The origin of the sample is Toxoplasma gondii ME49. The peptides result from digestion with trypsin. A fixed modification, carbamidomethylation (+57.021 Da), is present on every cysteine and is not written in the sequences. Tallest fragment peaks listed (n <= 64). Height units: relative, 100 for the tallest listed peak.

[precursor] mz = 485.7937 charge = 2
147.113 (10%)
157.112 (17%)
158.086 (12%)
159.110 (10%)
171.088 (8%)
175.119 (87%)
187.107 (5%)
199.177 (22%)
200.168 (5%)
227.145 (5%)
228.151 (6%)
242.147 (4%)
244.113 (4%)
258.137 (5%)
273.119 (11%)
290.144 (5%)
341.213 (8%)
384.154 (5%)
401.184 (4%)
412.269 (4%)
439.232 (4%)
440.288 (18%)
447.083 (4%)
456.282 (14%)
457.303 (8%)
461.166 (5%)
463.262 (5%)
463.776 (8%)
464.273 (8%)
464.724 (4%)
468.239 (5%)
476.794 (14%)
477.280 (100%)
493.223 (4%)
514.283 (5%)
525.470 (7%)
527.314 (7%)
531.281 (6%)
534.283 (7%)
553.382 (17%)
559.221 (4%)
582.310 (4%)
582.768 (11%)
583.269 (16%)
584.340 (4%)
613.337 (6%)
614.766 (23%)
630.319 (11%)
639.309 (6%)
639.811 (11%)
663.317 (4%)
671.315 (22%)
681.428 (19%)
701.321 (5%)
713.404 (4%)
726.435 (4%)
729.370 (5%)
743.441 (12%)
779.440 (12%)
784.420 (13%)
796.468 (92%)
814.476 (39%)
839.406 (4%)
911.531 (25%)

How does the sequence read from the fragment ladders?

Precursor m/z 485.7937 at 2+ works out to 969.573 Da neutral mass.

From the C-terminus, the y series, with water plus one proton (19.018) as its origin:
y1 175.119: +156.101 = R
y2 290.144: +115.025 = D
y? 743.441: +453.297 = an unresolved gap
y? 814.476: +71.035 = A
Last y -> MH+ (whole peptide): 156.10 = R

b-ion ladder, read starting at the N-terminus, from a single proton (1.007):
b? 553.382: +552.375 = an unresolved gap
b? 796.468: +243.086 = tentatively D + Q, or E + N, or G + W, order unknown
What is left from the last b ion to MH+ less water: 156.10 = R

Across the two ladders, b 553.382 to the complement of y 743.441: 325.24 = an unresolved gap
Across the two ladders, b 553.382 to the complement of y 290.144: 128.06 = Q

The steps fix RA{325.24}QDR, where a mass stands for residues that they leave open.

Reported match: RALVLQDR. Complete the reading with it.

LVL accounts for the 325.24 gap (calc. 325.237).
Peptide mass: 969.572 Da (calculated).

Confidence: 0.99
Annotation: 175.119 = y(1) | 242.147 = internal LQ | 273.119 = y(2)-NH3 | 290.144 = y(2) | 477.280 = p-NH3²⁺ | 553.382 = b(5) | 613.337 = y(5)-NH3 | 743.441 = y(6) | 779.440 = b(7)-NH3 | 796.468 = b(7) | 814.476 = y(7)